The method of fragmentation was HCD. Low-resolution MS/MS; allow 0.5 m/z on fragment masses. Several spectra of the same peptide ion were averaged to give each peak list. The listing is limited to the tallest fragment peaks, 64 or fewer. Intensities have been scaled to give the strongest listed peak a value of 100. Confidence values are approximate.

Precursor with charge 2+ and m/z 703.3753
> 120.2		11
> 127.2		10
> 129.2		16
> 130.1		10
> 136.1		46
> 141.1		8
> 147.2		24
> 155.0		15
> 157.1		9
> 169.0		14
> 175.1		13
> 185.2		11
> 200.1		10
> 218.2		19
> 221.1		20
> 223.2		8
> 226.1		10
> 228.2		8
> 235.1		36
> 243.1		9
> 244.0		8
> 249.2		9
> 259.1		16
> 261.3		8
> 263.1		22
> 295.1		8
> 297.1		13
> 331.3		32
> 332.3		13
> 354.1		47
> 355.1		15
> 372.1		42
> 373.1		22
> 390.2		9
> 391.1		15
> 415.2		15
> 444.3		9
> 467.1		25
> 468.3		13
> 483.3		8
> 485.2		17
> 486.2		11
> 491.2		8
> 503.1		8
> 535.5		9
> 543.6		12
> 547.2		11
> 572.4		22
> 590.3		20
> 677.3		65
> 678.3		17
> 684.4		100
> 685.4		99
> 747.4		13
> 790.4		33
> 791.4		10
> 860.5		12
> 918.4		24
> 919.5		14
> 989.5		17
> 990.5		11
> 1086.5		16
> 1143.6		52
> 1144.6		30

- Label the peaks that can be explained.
  175.1 = y_1 +R, 390.2 = y_3 +SQ, 590.3 = y_5 +SL, 677.3 = y_6 +S, 790.4 = y_7 +L, 918.4 = y_8 +Q, 989.5 = y_9 +A, 1086.5 = y_10 +P, 1143.6 = y_11 +G, 572.4 = y_11++, 263.1 = b_2 +YV, 157.1 = y_1-H2O, 372.1 = y_3-H2O, 485.2 = y_4-H2O, 235.1 = a_2, 678.3 = y_6 13C, 791.4 = y_7 13C, 919.5 = y_8 13C, 990.5 = y_9 13C, 1144.6 = y_11 13C

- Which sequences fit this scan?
  YVGPAQLSSLSQR
P(correct): 99%

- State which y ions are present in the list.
  y1, y3, y5, y6, y7, y8, y9, y10 and y11.

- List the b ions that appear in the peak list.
  b2.